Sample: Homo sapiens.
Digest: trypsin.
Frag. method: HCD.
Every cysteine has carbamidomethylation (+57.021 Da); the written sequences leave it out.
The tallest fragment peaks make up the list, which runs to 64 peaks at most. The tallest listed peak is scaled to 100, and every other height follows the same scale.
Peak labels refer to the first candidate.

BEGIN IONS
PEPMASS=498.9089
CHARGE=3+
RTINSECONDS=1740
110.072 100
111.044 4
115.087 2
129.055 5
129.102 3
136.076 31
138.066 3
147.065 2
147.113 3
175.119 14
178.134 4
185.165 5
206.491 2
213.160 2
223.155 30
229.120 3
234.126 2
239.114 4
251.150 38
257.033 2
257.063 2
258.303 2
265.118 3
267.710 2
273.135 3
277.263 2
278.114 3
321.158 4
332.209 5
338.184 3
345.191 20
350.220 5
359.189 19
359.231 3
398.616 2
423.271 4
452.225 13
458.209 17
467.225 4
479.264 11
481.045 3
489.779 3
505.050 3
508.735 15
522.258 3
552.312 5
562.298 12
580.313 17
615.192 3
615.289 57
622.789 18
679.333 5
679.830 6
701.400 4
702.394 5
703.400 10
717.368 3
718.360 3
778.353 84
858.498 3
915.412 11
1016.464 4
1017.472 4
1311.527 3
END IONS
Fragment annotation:
mz,ion
175.119,y1 +R
338.184,y2 +Y
452.225,y3 +N
615.289,y4 +Y
778.353,y5 +Y
915.412,y6 +H
458.209,y6++
1016.464,y7 +T
508.735,y7++
622.789,y9++ +VQ[+0.9840]
679.333,y10++ +L
251.150,b2 +HL
350.220,b3 +V
479.264,b4 +Q[+0.9840]
580.313,b5 +T
717.368,b6 +H
359.189,b6++
522.258,b8++ +YY
321.158,y2-NH3
332.209,b3-H2O
562.298,b5-H2O
223.155,a2
552.312,a5
185.165,int(LV-CO)
213.160,int(LV)
229.120,int(VQ[+0.9840])
239.114,int(TH)
278.114,int(YN)
467.225,int(VQ[+0.9840]TH)
110.072,immonium H
136.076,immonium Y
679.830,y10++ M+1
1017.472,y7 M+1
Likeliest peptide: HLVQ[+0.9840]THYYNYR
Estimated confidence: near certain
Elemental formula: C69H95N19O19; Precursor error: -0.2 ppm; Bond coverage: 10 of 10; Order not fixed by the main ion series: none